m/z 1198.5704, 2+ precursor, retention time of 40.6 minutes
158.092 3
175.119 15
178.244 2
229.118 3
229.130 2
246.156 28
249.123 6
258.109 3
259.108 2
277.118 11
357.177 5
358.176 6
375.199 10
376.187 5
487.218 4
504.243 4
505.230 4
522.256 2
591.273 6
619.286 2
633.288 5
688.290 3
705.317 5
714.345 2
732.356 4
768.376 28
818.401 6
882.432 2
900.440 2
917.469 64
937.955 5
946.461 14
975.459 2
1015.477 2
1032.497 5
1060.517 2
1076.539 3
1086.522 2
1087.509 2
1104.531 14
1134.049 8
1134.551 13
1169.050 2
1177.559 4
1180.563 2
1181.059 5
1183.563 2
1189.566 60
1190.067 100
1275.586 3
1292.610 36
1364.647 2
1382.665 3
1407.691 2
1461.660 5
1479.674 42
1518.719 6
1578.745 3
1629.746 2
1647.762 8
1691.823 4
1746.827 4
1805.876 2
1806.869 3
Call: EFVEQVESRPYDVLNSEEAR
Certainty: high
Alternatives: n/a
Mods: none | Calculated monoisotopic mass: 2395.1292 Da | Mass error: -1.2 ppm | Bond coverage: 17 of 19 | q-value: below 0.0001
Ions assigned: 1190.067: prec-NH3++, 917.469: y8, 1189.566: prec-H2O++, 1479.674: b12, 1292.610: y11, 768.376: y13++, 246.156: y2, 175.119: y1, 1104.531: b9, 946.461: y16++, 1134.551: y19++ isotope, 277.118: b2, 375.199: y3, 1134.049: y19++, 1647.762: y14-NH3, 1518.719: y13-NH3, 358.176: b3-H2O, 249.123: a2, 591.273: y5, 818.401: y7, 1461.660: b12-H2O, 376.187: b3, 633.288: b5, 1032.497: y9, 705.317: y6, 937.955: b16-H2O++, 357.177: internal VEQ, 732.356: b6, 1746.827: y15-NH3, 505.230: b4, 504.243: y4, 487.218: b4-H2O, 1177.559: y10-H2O, 1691.823: b14, 229.118: internal VE, 688.290: y6-NH3, 258.109: internal EQ, 1806.869: b15 isotope, 1275.586: y11-NH3, 1578.745: b13, 1076.539: a9, 158.092: y1-NH3, 1086.522: b9-H2O, 1364.647: b11, 714.345: b6-H2O, 1015.477: y9-NH3, 882.432: y15++, 229.130: y2-NH3, 259.108: b2-H2O, 900.440: y8-NH3, 1087.509: b9-NH3, 1060.517: y18++, 1805.876: b15

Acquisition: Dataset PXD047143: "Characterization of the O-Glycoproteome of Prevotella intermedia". Sample species: Prevotella intermedia ATCC 25611 = DSM 20706. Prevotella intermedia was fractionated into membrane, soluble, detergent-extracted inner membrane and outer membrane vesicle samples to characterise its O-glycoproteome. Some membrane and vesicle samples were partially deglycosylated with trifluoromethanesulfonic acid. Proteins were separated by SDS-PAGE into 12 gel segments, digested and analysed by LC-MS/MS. Recorded for this sample: strain: ATCC 25611. Enzyme: trypsin. The measurements were made on Orbitrap Fusion Lumos.